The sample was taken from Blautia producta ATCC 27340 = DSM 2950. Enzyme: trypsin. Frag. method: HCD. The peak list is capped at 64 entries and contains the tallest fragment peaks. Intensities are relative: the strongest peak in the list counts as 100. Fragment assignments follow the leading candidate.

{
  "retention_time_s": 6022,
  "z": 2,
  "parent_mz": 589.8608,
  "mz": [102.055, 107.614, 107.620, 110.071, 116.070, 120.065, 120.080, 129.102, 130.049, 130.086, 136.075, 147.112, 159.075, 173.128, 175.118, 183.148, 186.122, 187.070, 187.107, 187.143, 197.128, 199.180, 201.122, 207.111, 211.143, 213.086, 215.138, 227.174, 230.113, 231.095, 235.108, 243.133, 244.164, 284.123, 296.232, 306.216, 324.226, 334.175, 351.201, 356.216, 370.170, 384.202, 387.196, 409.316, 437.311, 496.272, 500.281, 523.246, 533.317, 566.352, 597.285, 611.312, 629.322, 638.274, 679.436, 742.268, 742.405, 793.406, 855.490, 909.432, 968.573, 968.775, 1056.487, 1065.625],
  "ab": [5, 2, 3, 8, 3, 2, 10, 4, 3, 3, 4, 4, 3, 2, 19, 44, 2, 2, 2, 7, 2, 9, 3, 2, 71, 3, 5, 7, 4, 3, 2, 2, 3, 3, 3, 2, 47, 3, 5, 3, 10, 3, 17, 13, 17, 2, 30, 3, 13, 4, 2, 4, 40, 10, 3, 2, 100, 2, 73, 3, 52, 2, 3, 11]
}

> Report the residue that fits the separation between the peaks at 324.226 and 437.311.
The residue matching the gap of 113.085 is leucine or isoleucine (L/I), residue mass 113.084.

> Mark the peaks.
175.12 -> y1, 387.20 -> y3, 500.28 -> y4, 629.32 -> y5, 742.41 -> y6, 855.49 -> y7, 968.57 -> y8, 1065.63 -> y9, 533.32 -> y9^2, 211.14 -> b2, 324.23 -> b3, 437.31 -> b4, 679.44 -> b6, 370.17 -> y3-NH3, 611.31 -> y5-H2O, 306.22 -> b3-H2O, 183.15 -> a2, 296.23 -> a3, 409.32 -> a4, 199.18 -> int(LI-CO), 213.09 -> int(PD), 215.14 -> int(IE-CO), 227.17 -> int(LI), 243.13 -> int(IE), 356.22 -> int(IIE), 566.35 -> int(PLIIE), 102.06 -> imm E

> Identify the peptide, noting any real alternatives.
LPLIIEIPDR
Confidence: almost certain

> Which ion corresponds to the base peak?
The peak at m/z 742.405 is y6: the last 6 residues (IEIPDR), charge 1+.

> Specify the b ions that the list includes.
b2, b3, b4 and b6.

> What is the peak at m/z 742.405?
m/z 742.405 is due to y6, that is, the last 6 residues (IEIPDR), charge 1+.